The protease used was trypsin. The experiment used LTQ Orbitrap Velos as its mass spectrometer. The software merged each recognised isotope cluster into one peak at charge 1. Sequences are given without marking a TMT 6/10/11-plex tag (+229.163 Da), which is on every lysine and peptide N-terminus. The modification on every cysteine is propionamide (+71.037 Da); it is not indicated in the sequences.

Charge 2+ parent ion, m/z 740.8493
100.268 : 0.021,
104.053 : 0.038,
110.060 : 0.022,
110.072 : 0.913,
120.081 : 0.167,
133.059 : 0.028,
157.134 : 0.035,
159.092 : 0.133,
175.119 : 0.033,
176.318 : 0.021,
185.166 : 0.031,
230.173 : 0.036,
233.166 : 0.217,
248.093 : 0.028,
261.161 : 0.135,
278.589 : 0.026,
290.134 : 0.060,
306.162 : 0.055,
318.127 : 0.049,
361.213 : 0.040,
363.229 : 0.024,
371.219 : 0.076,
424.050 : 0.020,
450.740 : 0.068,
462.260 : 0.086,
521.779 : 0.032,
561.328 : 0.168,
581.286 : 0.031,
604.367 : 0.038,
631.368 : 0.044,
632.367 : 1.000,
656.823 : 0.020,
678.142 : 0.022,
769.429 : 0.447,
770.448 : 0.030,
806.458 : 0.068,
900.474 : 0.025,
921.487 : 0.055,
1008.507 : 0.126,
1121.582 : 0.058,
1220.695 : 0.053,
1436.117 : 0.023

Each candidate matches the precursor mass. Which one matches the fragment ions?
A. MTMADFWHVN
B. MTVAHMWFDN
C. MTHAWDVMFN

B, sequence MTVAHMWFDN.

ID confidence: confident
Peak assignments:
- M immonium, 104.05
- H immonium, 110.07
- F immonium, 120.08
- y1, 133.06
- W immonium, 159.09
- tag ion, 230.17
- y2, 248.09
- internal MW-CO, 290.13
- internal MW, 318.13
- b1, 361.21
- b6++, 450.74
- b2, 462.26
- b3, 561.33
- b4, 632.37
- b5, 769.43
- b6, 900.47